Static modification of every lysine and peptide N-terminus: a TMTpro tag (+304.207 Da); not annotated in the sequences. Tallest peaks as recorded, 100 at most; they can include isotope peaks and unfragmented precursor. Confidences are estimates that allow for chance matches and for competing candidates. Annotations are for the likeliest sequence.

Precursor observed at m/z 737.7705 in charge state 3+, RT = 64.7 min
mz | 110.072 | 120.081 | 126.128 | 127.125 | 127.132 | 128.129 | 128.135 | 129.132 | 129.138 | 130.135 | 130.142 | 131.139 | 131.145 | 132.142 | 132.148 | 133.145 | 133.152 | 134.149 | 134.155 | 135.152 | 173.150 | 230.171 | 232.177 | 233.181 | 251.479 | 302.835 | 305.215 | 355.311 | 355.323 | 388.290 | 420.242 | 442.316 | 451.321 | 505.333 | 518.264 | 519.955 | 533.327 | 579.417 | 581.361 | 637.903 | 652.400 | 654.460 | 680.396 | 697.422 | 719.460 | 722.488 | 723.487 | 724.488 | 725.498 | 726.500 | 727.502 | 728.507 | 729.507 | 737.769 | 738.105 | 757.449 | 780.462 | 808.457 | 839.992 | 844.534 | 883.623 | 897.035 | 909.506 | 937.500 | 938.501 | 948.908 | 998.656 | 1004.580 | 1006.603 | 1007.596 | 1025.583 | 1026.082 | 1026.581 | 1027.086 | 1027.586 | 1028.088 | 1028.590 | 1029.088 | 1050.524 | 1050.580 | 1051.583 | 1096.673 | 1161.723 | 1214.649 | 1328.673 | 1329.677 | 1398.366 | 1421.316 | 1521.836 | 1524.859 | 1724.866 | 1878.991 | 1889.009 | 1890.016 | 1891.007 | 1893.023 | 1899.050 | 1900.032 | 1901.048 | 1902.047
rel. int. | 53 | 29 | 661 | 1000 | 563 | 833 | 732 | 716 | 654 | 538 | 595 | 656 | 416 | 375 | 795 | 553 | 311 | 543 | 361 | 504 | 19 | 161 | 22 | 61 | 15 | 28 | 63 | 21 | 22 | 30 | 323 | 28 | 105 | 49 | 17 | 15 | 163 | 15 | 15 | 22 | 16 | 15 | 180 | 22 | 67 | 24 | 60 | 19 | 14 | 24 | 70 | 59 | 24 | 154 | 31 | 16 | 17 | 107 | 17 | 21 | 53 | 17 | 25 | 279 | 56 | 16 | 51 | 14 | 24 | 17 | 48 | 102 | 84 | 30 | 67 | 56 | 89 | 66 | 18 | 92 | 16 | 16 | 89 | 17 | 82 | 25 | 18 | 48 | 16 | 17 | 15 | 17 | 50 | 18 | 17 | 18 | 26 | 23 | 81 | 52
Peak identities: 451.32 y1 +K; 883.62 y2 +K; 442.32 y2²⁺; 998.66 y3 +D; 1161.72 y4 +Y; 581.36 y4²⁺; 637.90 y5²⁺ +I; 839.99 y8²⁺ +FQE; 420.24 b1 +D; 533.33 b2 +I; 680.40 b3 +F; 808.46 b4 +Q; 937.50 b5 +E; 1050.58 b6 +I; 1328.67 b8 +YD; 757.45 y7-H2O²⁺; 505.33 a2; 652.40 a3; 780.46 a4; 909.51 a5; 737.77 p³⁺; 518.26 int(IFQE); 120.08 immonium F; 305.22 intact tag; 126.13 tag reporter; 127.13 tag reporter; 127.13 tag reporter; 128.13 tag reporter; 128.14 tag reporter; 129.13 tag reporter; 129.14 tag reporter; 130.14 tag reporter; 130.14 tag reporter; 131.14 tag reporter; 131.15 tag reporter; 132.14 tag reporter; 132.15 tag reporter; 133.15 tag reporter; 133.15 tag reporter; 134.15 tag reporter; 134.16 tag reporter; 135.15 tag reporter; 738.11 p³⁺ isotope; 938.50 b5 isotope; 1051.58 b6 isotope; 1329.68 b8 isotope
Proposed sequence: DIFQEIYDKK
Confidence: 99%
Modifications: only the fixed ones
Monoisotopic mass: 2210.2769 Da
Error: +5.8 ppm
Backbone bonds with an ion: 9 of 9
Protein's organism: Mus musculus
Residues whose order the peaks leave open: none

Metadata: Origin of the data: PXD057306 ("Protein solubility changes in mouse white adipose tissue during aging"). Organism of origin: Mus musculus. Conditions of this sample: run type: fraction series; material: white adipose tissue; fraction: basic pH reverse phase fraction 40. The sample was digested using trypsin. Acquisition details: instrument Q Exactive HF, fragmentation HCD.